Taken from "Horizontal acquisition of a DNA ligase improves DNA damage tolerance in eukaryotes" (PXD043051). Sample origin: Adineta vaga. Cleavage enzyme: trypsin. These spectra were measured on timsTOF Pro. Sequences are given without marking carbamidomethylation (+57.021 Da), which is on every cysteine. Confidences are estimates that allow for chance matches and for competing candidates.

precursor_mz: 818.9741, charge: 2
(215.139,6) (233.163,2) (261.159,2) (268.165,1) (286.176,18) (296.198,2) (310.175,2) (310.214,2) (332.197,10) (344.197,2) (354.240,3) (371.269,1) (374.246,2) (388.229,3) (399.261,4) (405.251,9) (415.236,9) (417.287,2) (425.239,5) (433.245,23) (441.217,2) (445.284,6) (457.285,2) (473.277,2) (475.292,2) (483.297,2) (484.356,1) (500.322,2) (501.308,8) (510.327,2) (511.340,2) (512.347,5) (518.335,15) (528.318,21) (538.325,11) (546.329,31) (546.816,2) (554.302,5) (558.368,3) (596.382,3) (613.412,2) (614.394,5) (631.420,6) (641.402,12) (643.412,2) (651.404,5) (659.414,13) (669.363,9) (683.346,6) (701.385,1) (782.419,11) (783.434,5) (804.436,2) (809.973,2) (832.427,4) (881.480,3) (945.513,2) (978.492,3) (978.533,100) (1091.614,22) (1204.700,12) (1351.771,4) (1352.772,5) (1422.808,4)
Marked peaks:
310.175: y2+ +YK
441.217: y3+ +M
554.302: y4+ +L
683.346: y5+ +E
782.419: y6+ +V
881.480: y7+ +V
978.533: y8+ +P
1091.614: y9+ +I
1204.700: y10+ +L
1351.771: y11+ +F
1422.808: y12+ +A
215.139: b2+ +TL
286.176: b3+ +A
433.245: b4+ +F
546.329: b5+ +L
659.414: b6+ +I
268.165: b3-H2O+
415.236: b4-H2O+
528.318: b5-H2O+
641.402: b6-H2O+
405.251: a4+
518.335: a5+
631.420: a6+
809.973: prec-H2O++
233.163: internal FL-CO
261.159: internal FL
296.198: internal PVV
310.214: internal IPV
332.197: internal LAF
374.246: internal FLI
425.239: internal PVVE
445.284: internal LAFL
538.325: internal PVVEL
669.363: internal PVVELM
1352.772: y11+ M+1
Candidates, best first:
1. TLAFLIPVVELMYK, 99%
Modifications: none
Formula: C80H129N15O19S
Calculated mass: 1635.9310 Da
Matched intensity: 83%
Bonds covered: 11 of 13
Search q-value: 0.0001
Measured neutral mass: 1635.934 Da